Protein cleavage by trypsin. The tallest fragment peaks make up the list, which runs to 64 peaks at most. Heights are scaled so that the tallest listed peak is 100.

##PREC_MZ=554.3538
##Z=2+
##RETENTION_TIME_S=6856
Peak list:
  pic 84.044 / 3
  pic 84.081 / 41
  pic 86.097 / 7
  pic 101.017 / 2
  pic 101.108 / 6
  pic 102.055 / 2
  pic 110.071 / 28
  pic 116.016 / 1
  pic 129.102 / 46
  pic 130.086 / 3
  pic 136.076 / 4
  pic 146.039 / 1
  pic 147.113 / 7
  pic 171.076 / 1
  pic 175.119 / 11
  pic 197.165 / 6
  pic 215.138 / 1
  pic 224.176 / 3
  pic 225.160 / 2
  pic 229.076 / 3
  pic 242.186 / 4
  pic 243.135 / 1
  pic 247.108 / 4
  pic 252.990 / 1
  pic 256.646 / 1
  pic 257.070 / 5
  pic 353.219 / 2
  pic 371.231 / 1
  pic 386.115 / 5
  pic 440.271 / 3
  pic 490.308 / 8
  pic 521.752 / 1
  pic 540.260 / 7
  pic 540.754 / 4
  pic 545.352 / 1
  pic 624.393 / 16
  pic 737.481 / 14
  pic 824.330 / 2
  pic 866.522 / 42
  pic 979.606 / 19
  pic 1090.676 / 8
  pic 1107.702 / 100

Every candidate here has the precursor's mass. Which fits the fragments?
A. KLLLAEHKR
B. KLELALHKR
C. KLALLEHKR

KLELALHKR (B). Matching the b and y ions to the spectrum gives 6 for A, 9 for B and 6 for C.

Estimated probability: 0.99
Fragment assignments: 175.12 (y1) | 440.27 (y3) | 624.39 (y5) | 737.48 (y6) | 866.52 (y7) | 979.61 (y8) | 490.31 (y8^2) | 242.19 (b2) | 371.23 (b3) | 224.18 (b2-H2O) | 225.16 (b2-NH3) | 353.22 (b3-H2O) | 101.11 (a1) | 545.35 (p-H2O^2) | 1107.70 (p) | 84.04 (immonium E-H2O) | 84.08 (immonium K-NH3) | 86.10 (immonium L/I) | 102.06 (immonium E) | 110.07 (immonium H)